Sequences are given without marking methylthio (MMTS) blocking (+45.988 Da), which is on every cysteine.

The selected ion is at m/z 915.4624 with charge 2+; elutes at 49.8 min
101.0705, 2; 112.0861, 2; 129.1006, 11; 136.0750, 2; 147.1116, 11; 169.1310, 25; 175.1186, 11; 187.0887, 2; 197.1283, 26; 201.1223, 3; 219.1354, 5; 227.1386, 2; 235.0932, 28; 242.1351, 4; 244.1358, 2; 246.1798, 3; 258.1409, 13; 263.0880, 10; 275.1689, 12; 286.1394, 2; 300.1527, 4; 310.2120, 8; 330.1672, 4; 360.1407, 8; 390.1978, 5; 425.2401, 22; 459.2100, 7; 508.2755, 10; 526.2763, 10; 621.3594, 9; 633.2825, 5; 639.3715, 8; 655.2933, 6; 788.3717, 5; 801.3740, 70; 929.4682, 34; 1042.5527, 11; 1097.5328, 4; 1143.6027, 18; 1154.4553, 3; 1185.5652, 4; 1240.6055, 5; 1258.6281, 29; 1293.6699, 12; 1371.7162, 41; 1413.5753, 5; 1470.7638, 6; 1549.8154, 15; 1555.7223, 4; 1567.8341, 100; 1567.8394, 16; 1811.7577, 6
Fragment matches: 147.1116 y1 +K, 275.1689 y2 +Q, 390.1978 y3 +D, 633.2825 y5 +NE, 801.3740 y7 +PA, 929.4682 y8 +K, 1042.5527 y9 +I, 1143.6027 y10 +T, 1258.6281 y11 +D, 1371.7162 y12 +L, 1470.7638 y13 +V, 1567.8341 y14 +P, 263.0880 b2 +CI, 360.1407 b3 +P, 459.2100 b4 +V, 788.3717 b7 +LDT, 129.1006 y1-H2O, 258.1409 y2-NH3, 1240.6055 y11-H2O, 1549.8154 y14-H2O, 1293.6699 b12-H2O, 235.0932 a2, 197.1283 int(PV), 310.2120 int(IPV), 330.1672 int(LDT), 425.2401 int(PVLD), 639.3715 int(PVLDTI), 101.0705 imm(Q)
Best match: CIPVLDTIKPANEDQK
Conf.: 99%
Precursor error: +2.2 ppm
Explained intensity: 79%

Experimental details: Source species: Acipenser baerii. The protein sample was treated with trypsin for digestion. The instrument was Orbitrap Exploris 480.